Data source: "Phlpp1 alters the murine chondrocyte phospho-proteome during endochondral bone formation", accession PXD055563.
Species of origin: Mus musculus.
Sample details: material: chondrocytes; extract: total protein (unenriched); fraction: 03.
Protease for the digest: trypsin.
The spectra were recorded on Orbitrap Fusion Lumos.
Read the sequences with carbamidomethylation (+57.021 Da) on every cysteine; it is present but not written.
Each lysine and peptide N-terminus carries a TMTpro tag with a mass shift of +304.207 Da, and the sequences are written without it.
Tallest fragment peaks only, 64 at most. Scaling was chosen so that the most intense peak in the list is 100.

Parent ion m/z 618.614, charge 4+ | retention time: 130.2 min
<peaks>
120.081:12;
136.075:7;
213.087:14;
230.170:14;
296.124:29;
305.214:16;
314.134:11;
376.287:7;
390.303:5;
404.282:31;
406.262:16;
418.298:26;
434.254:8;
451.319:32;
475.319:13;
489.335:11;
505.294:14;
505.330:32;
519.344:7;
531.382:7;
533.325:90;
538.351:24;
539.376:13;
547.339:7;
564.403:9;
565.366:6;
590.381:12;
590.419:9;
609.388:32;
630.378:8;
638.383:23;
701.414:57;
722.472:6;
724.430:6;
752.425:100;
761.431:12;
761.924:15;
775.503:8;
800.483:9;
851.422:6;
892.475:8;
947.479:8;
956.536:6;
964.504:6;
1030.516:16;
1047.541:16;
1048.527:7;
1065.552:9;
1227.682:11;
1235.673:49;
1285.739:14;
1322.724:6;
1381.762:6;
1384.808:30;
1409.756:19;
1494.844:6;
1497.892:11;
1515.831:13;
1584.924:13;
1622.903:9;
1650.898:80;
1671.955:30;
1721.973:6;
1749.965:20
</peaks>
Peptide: unassigned